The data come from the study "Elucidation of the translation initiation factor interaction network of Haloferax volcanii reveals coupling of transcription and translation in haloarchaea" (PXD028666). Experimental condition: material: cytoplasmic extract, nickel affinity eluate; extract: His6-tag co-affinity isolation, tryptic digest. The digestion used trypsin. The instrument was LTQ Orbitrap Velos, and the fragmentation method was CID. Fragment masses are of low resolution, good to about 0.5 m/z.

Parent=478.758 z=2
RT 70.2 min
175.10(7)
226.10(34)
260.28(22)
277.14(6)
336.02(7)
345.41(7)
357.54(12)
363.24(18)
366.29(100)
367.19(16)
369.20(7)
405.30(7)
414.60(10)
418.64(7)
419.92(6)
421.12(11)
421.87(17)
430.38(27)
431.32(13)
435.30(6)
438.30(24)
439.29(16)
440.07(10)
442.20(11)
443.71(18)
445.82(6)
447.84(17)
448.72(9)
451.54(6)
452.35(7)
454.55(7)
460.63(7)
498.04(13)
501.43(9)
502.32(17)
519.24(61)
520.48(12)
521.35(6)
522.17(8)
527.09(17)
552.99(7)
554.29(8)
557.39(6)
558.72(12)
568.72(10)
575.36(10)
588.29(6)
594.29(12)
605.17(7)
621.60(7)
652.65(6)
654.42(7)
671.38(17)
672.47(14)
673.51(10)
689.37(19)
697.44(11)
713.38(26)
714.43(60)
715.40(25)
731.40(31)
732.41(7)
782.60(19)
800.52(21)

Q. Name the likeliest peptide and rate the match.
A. PKPDRGMR
Posterior probability: 95%

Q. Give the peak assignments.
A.
175.10: y1+
226.10: b2+
260.28: y4++
363.24: y3+
366.29: y6++
430.38: y7++
438.30: b4+
502.32: y4-NH3+
519.24: y4+
594.29: b5+
713.38: y6-H2O+
731.40: y6+
732.41: y6+ 13C
782.60: b7+

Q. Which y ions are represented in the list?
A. y1, y3, y4, y6 and y7.

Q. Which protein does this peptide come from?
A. ATP-binding protein (JK351_12610, A0A8T5CEP5), residues 349 to 356 (shared; other genes: 1).

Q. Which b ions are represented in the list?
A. b2, b4, b5 and b7.